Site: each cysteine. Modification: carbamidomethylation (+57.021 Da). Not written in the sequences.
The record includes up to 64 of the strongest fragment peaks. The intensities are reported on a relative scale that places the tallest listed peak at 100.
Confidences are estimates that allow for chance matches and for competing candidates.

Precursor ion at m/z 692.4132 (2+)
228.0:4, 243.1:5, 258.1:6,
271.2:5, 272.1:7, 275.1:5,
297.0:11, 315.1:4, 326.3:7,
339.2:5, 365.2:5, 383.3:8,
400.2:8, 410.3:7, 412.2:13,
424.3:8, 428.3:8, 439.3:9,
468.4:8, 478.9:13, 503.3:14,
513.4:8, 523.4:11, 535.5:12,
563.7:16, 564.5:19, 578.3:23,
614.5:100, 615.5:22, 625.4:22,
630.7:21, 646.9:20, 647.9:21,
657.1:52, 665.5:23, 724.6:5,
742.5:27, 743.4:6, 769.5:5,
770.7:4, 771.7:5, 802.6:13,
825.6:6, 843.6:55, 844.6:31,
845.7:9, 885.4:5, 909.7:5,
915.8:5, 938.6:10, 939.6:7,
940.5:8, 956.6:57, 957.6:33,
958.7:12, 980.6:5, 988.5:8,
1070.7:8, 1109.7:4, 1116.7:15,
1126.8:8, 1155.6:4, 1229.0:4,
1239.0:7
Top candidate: GVTGILTKPLEGAK, 99%
Modifications: none; Chemical formula: C62H110N16O19; Monoisotopic mass: 1382.8133 Da; Intensity explained: 50%; Backbone bonds with an ion: 8 of 13; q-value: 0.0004; Measured neutral mass: 1382.812 Da; Residues whose order the peaks leave open: G1-T3, P9-L10, G12-K14
Peaks accounted for: {"614.5": "y(6)", "956.6": "y(9)", "843.6": "y(8)", "957.6": "y(9) isotope", "844.6": "y(8) isotope", "742.5": "y(7)", "615.5": "y(6) isotope", "478.9": "y(9)²⁺", "535.5": "y(10)²⁺", "523.4": "b(6)-H2O", "297.0": "b(4)-H2O", "938.6": "y(9)-H2O", "428.3": "b(5)", "1126.8": "y(11)", "513.4": "a(6)", "400.2": "a(5)", "410.3": "b(5)-H2O", "825.6": "y(8)-H2O", "743.4": "y(7) isotope", "724.6": "y(7)-H2O", "275.1": "y(3)", "980.6": "b(10)", "315.1": "b(4)"}

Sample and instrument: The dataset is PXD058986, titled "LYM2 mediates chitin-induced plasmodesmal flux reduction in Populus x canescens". Species: Populus tremula x Populus alba. Digestion: trypsin. The data come from LTQ Orbitrap Velos. The fragment scans are low resolution (about ±0.5 m/z).